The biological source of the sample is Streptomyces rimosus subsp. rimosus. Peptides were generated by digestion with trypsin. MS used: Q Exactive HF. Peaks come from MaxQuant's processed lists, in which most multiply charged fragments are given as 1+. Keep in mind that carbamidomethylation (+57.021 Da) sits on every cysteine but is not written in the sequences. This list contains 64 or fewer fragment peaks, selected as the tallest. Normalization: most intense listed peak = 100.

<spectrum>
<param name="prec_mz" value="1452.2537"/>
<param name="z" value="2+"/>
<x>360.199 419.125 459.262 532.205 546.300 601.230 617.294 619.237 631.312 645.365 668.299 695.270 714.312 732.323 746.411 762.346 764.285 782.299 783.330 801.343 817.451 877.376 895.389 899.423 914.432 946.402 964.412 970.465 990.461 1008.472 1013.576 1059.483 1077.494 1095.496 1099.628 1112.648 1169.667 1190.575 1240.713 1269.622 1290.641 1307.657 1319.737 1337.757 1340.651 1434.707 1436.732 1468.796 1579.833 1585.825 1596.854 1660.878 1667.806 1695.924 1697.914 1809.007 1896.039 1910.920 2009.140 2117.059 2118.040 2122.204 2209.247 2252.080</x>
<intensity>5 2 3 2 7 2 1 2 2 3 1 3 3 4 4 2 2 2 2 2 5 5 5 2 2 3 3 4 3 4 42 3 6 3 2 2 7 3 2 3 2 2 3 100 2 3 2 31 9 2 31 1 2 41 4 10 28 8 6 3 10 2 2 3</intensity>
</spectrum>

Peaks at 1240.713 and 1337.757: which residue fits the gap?
A gap of 97.044 fits proline (P), residue mass 97.053.

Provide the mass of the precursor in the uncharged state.
Applying (m/z − 1.00728) × 2 yields 2902.493 Da.

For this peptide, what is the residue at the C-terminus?
Arginine (R)

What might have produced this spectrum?
YLDGMDSLLSIVQMPAGVPVATVSVGGAR (very strong)

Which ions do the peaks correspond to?
y4 at 360.199, int(DGMD) at 419.125, y5 at 459.262, y6 at 546.300, y7 at 645.365, b6 at 695.270, y8 at 746.411, b7-H2O at 764.285, b7 at 782.299, y9 at 817.451, b8-H2O at 877.376, b8 at 895.389, b9-H2O at 990.461, b9 at 1008.472, y11 at 1013.576, b10-H2O at 1077.494, b10 at 1095.496, y12 at 1112.648, y13 at 1169.667, b11-H2O at 1190.575, y14 at 1240.713, b12 at 1307.657, y15-H2O at 1319.737, y15 at 1337.757, y16 at 1468.796, y17-NH3 at 1579.833, y17 at 1596.854, y18 at 1695.924, y19 at 1809.007, y20 at 1896.039, y21 at 2009.140, y22 at 2122.204, y23 at 2209.247

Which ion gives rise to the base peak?
The annotation at m/z 1337.757 is y15, which stands for the last 15 residues (PAGVPVATVSVGGAR), charge 1+.

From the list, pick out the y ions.
y4, y5, y6, y7, y8, y9, y11, y12, y13, y14, y15, y16, y17, y18, y19, y20, y21, y22 and y23.

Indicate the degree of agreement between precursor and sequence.
The theoretical m/z is 1452.2539, which gives an error of -0.1 ppm.

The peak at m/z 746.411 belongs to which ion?
m/z 746.411 is due to y8, that is, the last 8 residues (TVSVGGAR), charge 1+.